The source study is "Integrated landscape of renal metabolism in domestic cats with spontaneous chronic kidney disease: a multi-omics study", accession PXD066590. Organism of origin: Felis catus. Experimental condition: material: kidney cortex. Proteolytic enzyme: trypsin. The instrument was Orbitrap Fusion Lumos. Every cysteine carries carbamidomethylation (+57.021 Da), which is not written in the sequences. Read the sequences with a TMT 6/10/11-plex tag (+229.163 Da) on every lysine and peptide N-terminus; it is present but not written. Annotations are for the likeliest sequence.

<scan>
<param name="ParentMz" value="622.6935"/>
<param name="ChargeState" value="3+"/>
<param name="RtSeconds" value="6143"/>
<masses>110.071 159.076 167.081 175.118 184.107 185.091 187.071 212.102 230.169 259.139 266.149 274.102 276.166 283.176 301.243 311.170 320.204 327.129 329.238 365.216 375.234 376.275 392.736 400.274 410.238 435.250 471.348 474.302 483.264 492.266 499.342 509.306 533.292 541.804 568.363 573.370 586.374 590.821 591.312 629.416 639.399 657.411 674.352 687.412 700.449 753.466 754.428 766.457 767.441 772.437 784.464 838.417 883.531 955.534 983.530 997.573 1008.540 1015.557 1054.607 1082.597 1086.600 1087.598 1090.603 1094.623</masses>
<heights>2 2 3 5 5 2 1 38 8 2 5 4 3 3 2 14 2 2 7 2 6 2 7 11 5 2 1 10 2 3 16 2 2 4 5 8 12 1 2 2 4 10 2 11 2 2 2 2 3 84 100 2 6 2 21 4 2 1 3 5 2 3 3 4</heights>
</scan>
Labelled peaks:
175.118  y1 +R
276.166  y2 +T
375.234  y3 +V
474.302  y4 +V
573.370  y5 +V
687.412  y6 +N
784.464  y7 +P
392.736  y7(2+)
883.531  y8 +V
997.573  y9 +N
1094.623  y10 +P
329.238  b1 +V
400.274  b2 +A
499.342  b3 +V
586.374  b4 +S
657.411  b5 +A
772.437  b6 +D
983.530  b8 +PN
1082.597  b9 +V
259.139  y2-NH3
766.457  y7-H2O
767.441  y7-NH3
568.363  b4-H2O
639.399  b5-H2O
754.428  b6-H2O
301.243  a1
471.348  a3
629.416  a5
955.534  a8
1054.607  a9
159.076  SA internal
184.107  PN-CO internal
187.071  AD internal
212.102  PN internal
274.102  SAD internal
311.170  PNV internal
327.129  DPN internal
410.238  VPNV internal
509.306  PNVVV internal
230.169  cleaved tag
Interpretation: VAVSADPNVPNVVVTR
Confidence in the match: 99%
Modified residues: only the fixed ones | Molecular formula: C79[13C]4H141N22[15N]O25 | Theoretical neutral mass: 1865.0574 Da | Precursor mass error: +0.7 ppm | Share of listed intensity explained: 89% | Bond coverage: 15 of 15